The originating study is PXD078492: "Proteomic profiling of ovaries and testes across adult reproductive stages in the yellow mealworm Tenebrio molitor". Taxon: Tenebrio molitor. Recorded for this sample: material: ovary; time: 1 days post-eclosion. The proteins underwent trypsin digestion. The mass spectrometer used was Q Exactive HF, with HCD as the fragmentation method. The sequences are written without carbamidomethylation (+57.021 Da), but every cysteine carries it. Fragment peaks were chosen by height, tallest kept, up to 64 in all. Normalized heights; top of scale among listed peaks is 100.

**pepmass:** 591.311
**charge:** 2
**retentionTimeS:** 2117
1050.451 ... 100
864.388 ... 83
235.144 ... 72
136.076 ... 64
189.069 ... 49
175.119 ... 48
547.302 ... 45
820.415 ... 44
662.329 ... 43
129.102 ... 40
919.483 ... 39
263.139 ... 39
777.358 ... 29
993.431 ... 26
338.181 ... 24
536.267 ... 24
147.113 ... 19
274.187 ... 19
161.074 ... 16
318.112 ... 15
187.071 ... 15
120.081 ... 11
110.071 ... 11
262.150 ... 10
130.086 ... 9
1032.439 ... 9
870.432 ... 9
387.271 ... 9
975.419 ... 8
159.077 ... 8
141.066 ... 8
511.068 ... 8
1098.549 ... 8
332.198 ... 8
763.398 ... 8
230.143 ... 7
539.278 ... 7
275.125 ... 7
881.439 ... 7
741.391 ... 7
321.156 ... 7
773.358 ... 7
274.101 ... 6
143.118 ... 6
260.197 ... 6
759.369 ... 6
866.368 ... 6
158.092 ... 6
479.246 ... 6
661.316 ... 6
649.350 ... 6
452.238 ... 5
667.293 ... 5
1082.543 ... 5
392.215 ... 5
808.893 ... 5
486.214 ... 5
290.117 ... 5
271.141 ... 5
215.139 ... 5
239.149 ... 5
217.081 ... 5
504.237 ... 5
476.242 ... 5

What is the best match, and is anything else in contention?
VYVGNLGSSASK
Confidence: confident

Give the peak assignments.
147.113 y(1)
392.215 y(4)
479.246 y(5)
536.267 y(6)
649.350 y(7)
763.398 y(8)
820.415 y(9)
919.483 y(10)
1082.543 y(11)
263.139 b(2)
129.102 y(1)-H2O
130.086 y(1)-NH3
235.144 a(2)
271.141 int VGN
136.076 imm Y
Likely interfering peptide: MGESDDCIVR/2 at m/z 591.25, with y(1) 175.119, b(2) 189.069, y(2) 274.187, b(3) 318.112, y(3) 387.271, y(4) 547.302, y(5) 662.329, y(6) 777.358, y(7) 864.388, y(8) 993.431, y(9) 1050.451